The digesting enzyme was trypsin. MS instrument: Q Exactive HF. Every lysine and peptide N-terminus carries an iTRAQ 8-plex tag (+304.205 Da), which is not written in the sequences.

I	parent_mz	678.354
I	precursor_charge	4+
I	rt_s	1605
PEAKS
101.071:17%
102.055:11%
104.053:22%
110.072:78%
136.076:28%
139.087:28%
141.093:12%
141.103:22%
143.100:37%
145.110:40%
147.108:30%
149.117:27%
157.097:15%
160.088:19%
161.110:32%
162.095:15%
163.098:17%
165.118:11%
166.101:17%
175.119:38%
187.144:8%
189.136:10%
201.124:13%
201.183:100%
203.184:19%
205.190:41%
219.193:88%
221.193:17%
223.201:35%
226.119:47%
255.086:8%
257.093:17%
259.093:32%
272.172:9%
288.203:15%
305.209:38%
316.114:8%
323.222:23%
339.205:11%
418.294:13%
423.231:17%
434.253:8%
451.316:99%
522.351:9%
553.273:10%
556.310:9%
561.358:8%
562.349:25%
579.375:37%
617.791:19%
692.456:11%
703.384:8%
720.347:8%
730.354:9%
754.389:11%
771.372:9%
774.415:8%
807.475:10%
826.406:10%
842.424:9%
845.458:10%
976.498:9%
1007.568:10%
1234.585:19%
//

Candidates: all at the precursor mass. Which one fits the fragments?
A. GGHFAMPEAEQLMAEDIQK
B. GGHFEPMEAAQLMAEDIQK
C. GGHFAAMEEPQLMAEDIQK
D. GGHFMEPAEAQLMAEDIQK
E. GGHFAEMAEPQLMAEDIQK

GGHFAAMEEPQLMAEDIQK, labeled C. Matched b and y ions stand at 9 for A, 8 for B, 15 for C, 8 for D and 12 for E.

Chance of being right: 90%
Peaks accounted for:
Q immonium	101.071
E immonium	102.055
M immonium	104.053
H immonium	110.072
cleaved tag	305.209
int(AED)	316.114
int(PQL)	339.205
b6++	423.231
y1	451.316
b8++	553.273
b3	556.310
y2-NH3	562.349
y2	579.375
b9++	617.791
y3	692.456
b4	703.384
b11++	730.354
b5	774.415
y4	807.475
b6	845.458
b7	976.498
y6	1007.568
b9	1234.585